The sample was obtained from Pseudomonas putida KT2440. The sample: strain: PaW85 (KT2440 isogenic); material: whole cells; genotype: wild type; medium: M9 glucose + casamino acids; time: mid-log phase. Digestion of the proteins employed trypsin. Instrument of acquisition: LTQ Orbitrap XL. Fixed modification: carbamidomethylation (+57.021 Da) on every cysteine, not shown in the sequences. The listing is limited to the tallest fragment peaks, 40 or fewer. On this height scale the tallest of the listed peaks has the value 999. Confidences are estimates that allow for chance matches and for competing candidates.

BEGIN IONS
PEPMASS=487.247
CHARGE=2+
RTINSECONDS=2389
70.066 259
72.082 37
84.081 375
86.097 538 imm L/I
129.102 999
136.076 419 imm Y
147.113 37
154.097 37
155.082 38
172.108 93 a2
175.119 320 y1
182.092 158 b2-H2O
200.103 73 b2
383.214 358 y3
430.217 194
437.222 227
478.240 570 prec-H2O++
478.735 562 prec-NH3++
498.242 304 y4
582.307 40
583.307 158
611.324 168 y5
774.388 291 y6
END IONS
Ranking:
- QAYLDHAR | firm, 99%
Modified residues: none
Elemental formula: C42H64N14O13
Calculated monoisotopic mass: 972.4777 Da
Backbone bonds with an ion: 5 of 7
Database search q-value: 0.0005
From protein: Multidrug efflux transport system-membrane fusion protein (emrA, Q88H16)
Taxon: Pseudomonas putida
Neutral mass: 972.479 Da